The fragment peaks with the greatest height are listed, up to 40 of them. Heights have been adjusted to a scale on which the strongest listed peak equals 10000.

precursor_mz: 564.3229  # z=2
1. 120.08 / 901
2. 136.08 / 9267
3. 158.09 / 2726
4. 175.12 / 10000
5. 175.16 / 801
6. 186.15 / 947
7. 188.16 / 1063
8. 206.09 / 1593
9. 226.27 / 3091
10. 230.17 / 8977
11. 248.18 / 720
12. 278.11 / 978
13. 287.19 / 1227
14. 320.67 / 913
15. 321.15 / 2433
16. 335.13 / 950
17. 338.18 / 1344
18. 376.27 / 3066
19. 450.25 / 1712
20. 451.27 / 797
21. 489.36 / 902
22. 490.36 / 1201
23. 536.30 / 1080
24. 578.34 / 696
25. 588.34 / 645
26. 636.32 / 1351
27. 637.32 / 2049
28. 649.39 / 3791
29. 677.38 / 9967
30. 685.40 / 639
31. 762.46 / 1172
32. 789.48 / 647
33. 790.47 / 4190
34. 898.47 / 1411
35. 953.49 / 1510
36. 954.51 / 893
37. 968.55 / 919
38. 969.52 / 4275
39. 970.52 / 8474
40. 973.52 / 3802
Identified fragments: 175.12: y1 +R, 338.18: y2 +Y, 451.27: y3 +I, 287.19: b1 +[TMT6plex]-G, 450.25: b2 +Y, 677.38: b4 +NL, 790.47: b5 +I, 158.09: y1-NH3, 321.15: y2-NH3, 536.30: a3, 649.39: a4, 278.11: int(YN), 136.08: imm(Y), 230.17: whole tag
Best candidate: [TMT6plex]-GYNLIYR
Certainty: good, 95%
Error: -2.2 ppm; Backbone bonds with an ion: 5 of 6; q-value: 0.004; From protein: Transmembrane protein 192 (TMEM192, Q8IY95); Residues whose order the peaks leave open: N3-L4

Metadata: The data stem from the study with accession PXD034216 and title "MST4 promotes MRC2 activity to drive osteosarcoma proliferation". Sample origin: Homo sapiens. Conditions of this sample: strain: SaOS-2; material: osteosarcoma cells; tmt mix: MST4 overexpression and empty vector control, three replicates each. Cleaved with trypsin. The instrument was Orbitrap Fusion, and the fragmentation method was HCD.